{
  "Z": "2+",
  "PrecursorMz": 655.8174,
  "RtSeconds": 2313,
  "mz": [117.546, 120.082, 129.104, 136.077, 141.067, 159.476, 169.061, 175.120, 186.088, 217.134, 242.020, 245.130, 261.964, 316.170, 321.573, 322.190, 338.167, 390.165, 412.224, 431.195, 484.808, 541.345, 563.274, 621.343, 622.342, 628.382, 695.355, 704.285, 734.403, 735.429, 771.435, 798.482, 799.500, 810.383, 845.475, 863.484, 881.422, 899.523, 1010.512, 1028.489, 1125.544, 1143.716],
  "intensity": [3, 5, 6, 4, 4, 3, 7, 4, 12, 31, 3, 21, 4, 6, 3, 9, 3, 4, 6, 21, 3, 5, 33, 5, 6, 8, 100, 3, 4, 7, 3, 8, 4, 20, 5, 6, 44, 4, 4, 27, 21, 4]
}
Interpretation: ANPFADPFEFR
Probability correct: 0.99
Other candidates: none
Chemical formula: C62H83N15O17
Calculated monoisotopic mass: 1309.6091 Da
Matched intensity: 75%
Backbone bonds with an ion: 7 of 10
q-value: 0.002
Source protein: Methylenetetrahydrofolate reductase (SAMN02745219_00964, A0A1M6DLP4)
Position in protein: 163-173
Cleavage: one end was not made by the enzyme
Labelled peaks: 120.082 imm. F, 169.061 b2-NH3, 175.120 y1, 186.088 b2, 217.134 int(PF-CO), 245.130 int(PF), 316.170 int(PFA), 322.190 y2, 431.195 int(PFAD), 563.274 y9^2, 695.355 y5, 810.383 y6, 881.422 y7, 1028.489 y8, 1125.544 y9

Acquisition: In terms of species, the sample is from Desulfofundulus sp. TPOSR. Digestion protease: trypsin. Mass spectrometer Orbitrap Exploris 480, fragmentation HCD.